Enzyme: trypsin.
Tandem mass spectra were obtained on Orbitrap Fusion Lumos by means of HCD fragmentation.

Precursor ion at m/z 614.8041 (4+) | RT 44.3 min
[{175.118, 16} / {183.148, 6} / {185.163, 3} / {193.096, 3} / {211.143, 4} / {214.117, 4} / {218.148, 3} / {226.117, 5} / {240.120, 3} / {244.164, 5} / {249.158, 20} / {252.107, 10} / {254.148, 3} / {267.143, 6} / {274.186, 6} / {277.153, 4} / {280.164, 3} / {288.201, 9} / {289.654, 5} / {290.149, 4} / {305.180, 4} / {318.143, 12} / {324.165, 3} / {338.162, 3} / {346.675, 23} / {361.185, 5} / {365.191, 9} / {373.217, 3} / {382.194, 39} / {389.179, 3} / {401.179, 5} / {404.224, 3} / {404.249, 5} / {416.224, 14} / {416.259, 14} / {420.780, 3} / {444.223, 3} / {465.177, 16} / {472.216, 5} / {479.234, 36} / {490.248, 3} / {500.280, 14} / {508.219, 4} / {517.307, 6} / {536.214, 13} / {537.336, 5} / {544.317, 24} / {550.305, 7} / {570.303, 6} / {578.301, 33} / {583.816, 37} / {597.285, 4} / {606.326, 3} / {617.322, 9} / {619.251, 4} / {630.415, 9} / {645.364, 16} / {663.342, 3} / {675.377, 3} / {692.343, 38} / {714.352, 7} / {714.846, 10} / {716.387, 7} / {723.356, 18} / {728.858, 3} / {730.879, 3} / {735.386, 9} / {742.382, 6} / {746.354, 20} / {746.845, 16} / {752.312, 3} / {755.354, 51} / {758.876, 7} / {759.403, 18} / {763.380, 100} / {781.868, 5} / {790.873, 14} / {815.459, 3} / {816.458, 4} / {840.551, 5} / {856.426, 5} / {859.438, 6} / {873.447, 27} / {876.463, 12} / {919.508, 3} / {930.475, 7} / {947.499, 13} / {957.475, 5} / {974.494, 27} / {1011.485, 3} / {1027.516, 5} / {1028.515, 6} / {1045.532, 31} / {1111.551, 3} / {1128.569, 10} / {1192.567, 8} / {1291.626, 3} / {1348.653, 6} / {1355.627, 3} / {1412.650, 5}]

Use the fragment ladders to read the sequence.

The neutral mass calculated from the precursor m/z 614.8041 and charge 4+ is 2455.187 Da.

In the y series, reading runs from the C-terminus and begins at water plus a proton (19.018):
y1 175.118: +156.100 = R
y2 288.201: +113.083 = L/I
y3 416.259: +128.058 = Q
y4 544.317: +128.058 = Q
y5 645.364: +101.047 = T
y6 759.403: +114.039 = N
y7 873.447: +114.044 = N
y8 974.494: +101.047 = T
y9 1045.532: +71.038 = A
y10 1192.567: +147.035 = M(+15.99)
y11 1355.627: +163.060 = Y
y12 1412.650: +57.023 = G
Difference between MH+ and the last y ion: 1043.54 = a gap of unknown composition

b series (read from the N-terminus; start 1.007, a proton):
b2 252.107: +251.100 = possibly H + N
b3 365.191: +113.084 = L/I
b4 479.234: +114.043 = N
b5 578.301: +99.067 = V
b6 692.343: +114.042 = N
b7 763.380: +71.037 = A
b8 876.463: +113.083 = L/I
b9 947.499: +71.036 = A

The complement of y 1412.650 lies 97.05 from b 947.499: P

Sequence with mass gaps: [251.100 Da]LNVNALAPGYM[+15.9949]ATNNTQQLR. L is written for L/I.

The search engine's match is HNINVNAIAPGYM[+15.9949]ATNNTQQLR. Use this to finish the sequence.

- HN: calculated 251.102, observed 251.100
The peptide's calculated mass is 2455.203 Da.

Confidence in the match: 99%
Assigned peaks: y1 at 175.118; int(NV) at 214.117; int(APG) at 226.117; b4++ at 240.120; b2 at 252.107; y2 at 288.201; b5++ at 289.654; int(PGY) at 318.143; b6-NH3++ at 338.162; b6++ at 346.675; b3 at 365.191; b7++ at 382.194; int(APGY) at 389.179; y3 at 416.259; int(PGYM[+15.9949]) at 465.177; int(NTQQ) at 472.216; b4 at 479.234; int(PGYM[+15.9949]A) at 536.214; y4 at 544.317; a5 at 550.305; b5 at 578.301; y5 at 645.364; b6 at 692.343; y13-CH4SO++ at 723.356; a7 at 735.386; y6-NH3 at 742.382; b7-NH3 at 746.354; y13-NH3++ at 746.845; y13++ at 755.354; y14-CH4SO++ at 758.876; y6 at 759.403; b7 at 763.380; y14-H2O++ at 781.868; y14++ at 790.873; y7-NH3 at 856.426; b8-NH3 at 859.438; y7 at 873.447; b8 at 876.463; a9 at 919.508; b9-NH3 at 930.475; b9 at 947.499; y8-NH3 at 957.475; y8 at 974.494; b10-NH3 at 1027.516; y9-NH3 at 1028.515; y9 at 1045.532; y10-CH4SO at 1128.569; y10 at 1192.567; y11-CH4SO at 1291.626; y12-CH4SO at 1348.653; y11 at 1355.627; y12 at 1412.650